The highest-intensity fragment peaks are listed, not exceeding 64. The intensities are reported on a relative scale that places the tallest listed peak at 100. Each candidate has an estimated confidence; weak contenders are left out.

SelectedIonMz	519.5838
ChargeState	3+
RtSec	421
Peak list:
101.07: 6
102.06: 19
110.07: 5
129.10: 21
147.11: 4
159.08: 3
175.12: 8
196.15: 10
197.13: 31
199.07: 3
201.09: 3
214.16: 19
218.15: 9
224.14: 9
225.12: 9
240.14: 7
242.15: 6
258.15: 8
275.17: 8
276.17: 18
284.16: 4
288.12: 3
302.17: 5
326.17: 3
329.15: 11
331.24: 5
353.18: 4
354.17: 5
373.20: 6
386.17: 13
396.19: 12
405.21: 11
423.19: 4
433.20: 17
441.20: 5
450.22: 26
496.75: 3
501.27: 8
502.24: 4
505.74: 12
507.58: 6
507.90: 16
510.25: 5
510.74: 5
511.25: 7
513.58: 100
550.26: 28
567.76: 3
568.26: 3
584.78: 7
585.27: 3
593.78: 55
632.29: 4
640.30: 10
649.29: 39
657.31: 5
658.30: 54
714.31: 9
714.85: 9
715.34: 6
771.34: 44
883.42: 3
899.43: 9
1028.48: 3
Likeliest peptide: QLESAEKGGHDETR
Estimated confidence: very high
PTMs: none
Formula: C62H101N21O26
Calculated monoisotopic mass: 1555.7227 Da
Error: +4.4 ppm
Matched intensity: 79%
Cleavages seen: 12 of 13
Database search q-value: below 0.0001
Protein: Chaperone protein ClpB (clpB, Q72AW6)
Residues: 517-530
Protein's organism: Nitratidesulfovibrio vulgaris
Neutral mass: 1555.730 Da
Residues the ladder does not order: H10-D11
Assigned peaks: 513.58 -> precursor-H2O+++, 593.78 -> y11++, 658.30 -> b6, 771.34 -> y7, 649.29 -> y12-H2O++, 550.26 -> y10++, 450.22 -> y8++, 102.06 -> Imm-E, 214.16 -> a2, 276.17 -> y2, 386.17 -> y7++, 505.74 -> y9-H2O++, 396.19 -> y11+++, 405.21 -> y3, 329.15 -> y5++, 640.30 -> b6-H2O, 714.85 -> y13++, 225.12 -> b2-NH3, 714.31 -> y6, 224.14 -> b2-H2O, 899.43 -> y8, 258.15 -> internal-EK, 175.12 -> y1, 240.14 -> internal-EK-H2O, 511.25 -> b5-H2O, 584.78 -> y11-H2O++, 242.15 -> b2, 101.07 -> a1, 510.74 -> b10-NH3++, 110.07 -> Imm-H, 657.31 -> y5, 510.25 -> b10-H2O++, 441.20 -> b4-NH3, 354.17 -> b3-NH3, 353.18 -> b3-H2O, 632.29 -> b12-H2O++, 1028.48 -> y9, 568.26 -> b11-NH3++, 288.12 -> internal-ESA, 567.76 -> b11-H2O++, 585.27 -> y11-NH3++, 201.09 -> internal-AE, 159.08 -> internal-SA, 883.42 -> b9-NH3

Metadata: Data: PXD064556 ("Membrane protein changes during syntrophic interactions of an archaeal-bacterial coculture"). Species listed for the study: Nitratidesulfovibrio vulgaris str. Hildenborough and Methanococcus maripaludis S2. Sample conditions: material: whole cells; medium: CCMA medium, anaerobic, 37 °C; time: stationary phase. The peptides result from digestion with trypsin. Acquired on Orbitrap Exploris 480 with HCD.